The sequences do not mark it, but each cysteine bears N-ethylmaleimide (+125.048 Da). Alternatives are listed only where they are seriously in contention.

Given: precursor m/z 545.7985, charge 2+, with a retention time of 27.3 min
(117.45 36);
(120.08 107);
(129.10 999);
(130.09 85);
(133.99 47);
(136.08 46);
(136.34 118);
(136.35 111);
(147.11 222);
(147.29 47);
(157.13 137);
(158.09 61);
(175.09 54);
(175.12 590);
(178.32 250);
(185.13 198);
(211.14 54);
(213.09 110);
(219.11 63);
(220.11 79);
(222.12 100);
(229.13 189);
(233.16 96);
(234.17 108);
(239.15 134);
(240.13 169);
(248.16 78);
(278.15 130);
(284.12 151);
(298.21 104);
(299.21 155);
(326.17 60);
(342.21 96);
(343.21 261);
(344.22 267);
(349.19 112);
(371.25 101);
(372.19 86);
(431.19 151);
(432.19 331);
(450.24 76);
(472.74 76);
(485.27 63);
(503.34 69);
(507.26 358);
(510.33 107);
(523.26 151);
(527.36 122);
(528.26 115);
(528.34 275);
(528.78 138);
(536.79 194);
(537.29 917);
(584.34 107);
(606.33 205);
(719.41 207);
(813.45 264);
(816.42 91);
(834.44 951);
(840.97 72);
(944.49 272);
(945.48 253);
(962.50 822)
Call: KQDLVGTAMK
Confidence: 99%
Mods: none
Molecular formula: C46H83N13O15S
Matched intensity: 55%
Backbone bonds with an ion: 9 of 9
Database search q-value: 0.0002
Precursor neutral mass: 1089.582 Da
Residues whose order the peaks leave open: none
Matched peaks:
(117.45 36) = ?;
(120.08 107) = ?;
(129.10 999) = y1-18;
(130.09 85) = y1-17;
(133.99 47) = ?;
(136.08 46) = ?;
(136.34 118) = ?;
(136.35 111) = ?;
(147.11 222) = y1;
(147.29 47) = ?;
(157.13 137) = ?;
(158.09 61) = ?;
(175.09 54) = ?;
(175.12 590) = ?;
(178.32 250) = ?;
(185.13 198) = ?;
(211.14 54) = ?;
(213.09 110) = ?;
(219.11 63) = ?;
(220.11 79) = ?;
(222.12 100) = ?;
(229.13 189) = ?;
(233.16 96) = ?;
(234.17 108) = ?;
(239.15 134) = b2-18;
(240.13 169) = b2-17;
(248.16 78) = ?;
(278.15 130) = y2;
(284.12 151) = ?;
(298.21 104) = ?;
(299.21 155) = ?;
(326.17 60) = ?;
(342.21 96) = ?;
(343.21 261) = ?;
(344.22 267) = ?;
(349.19 112) = y3;
(371.25 101) = ?;
(372.19 86) = b3;
(431.19 151) = ?;
(432.19 331) = ?;
(450.24 76) = y4;
(472.74 76) = b9^2;
(485.27 63) = b4;
(503.34 69) = ?;
(507.26 358) = y5;
(510.33 107) = ?;
(523.26 151) = ?;
(527.36 122) = ?;
(528.26 115) = ?;
(528.34 275) = ?;
(528.78 138) = ?;
(536.79 194) = p-18^2;
(537.29 917) = p-17^2;
(584.34 107) = b5;
(606.33 205) = y6;
(719.41 207) = y7;
(813.45 264) = b8;
(816.42 91) = ?;
(834.44 951) = y8;
(840.97 72) = ?;
(944.49 272) = b9;
(945.48 253) = y9-17;
(962.50 822) = y9

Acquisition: Species in the dataset: Yarrowia lipolytica and Rhodotorula toruloides. For digestion, trypsin was used. The peptide ions were fragmented by HCD.